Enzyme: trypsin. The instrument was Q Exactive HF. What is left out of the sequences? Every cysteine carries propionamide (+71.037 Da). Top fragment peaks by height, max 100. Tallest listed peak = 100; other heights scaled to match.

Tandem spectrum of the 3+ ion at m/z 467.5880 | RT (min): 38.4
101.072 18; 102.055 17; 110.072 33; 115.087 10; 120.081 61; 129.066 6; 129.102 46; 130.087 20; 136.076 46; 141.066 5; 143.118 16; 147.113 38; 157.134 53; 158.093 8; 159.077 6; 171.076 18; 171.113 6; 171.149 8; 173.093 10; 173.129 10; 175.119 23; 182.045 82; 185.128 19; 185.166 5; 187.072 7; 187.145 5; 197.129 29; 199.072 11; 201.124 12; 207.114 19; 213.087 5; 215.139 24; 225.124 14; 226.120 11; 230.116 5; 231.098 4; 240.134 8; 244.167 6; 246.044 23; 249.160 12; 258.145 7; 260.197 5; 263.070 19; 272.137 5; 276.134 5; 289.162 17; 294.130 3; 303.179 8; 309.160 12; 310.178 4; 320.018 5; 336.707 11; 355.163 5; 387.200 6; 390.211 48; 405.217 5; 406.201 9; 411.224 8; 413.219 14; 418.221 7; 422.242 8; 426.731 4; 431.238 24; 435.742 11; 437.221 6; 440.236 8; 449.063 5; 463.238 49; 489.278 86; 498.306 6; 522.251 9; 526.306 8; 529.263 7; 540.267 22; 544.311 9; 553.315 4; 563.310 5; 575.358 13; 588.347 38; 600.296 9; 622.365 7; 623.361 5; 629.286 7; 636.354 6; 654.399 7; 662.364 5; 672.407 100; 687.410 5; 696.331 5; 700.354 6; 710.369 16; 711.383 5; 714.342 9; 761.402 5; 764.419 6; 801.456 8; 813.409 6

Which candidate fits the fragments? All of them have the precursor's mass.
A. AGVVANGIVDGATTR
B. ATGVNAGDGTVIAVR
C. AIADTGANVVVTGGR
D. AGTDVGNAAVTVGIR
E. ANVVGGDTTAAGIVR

Option C: AIADTGANVVVTGGR.

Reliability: 0.99
Peak labels: 175.119 is y1+; 289.162 is y3+; 390.211 is y4+; 489.278 is y5+; 588.347 is y6+; 687.410 is y7+; 801.456 is y8+; 185.128 is b2+; 529.263 is b6+; 600.296 is b7+; 714.342 is b8+; 813.409 is b9+; 158.093 is y1-NH3+; 272.137 is y3-NH3+; 696.331 is b8-H2O+; 157.134 is a2+; 230.116 is int. TGA; 240.134 is int. VTG-H2O; 258.145 is int. VTG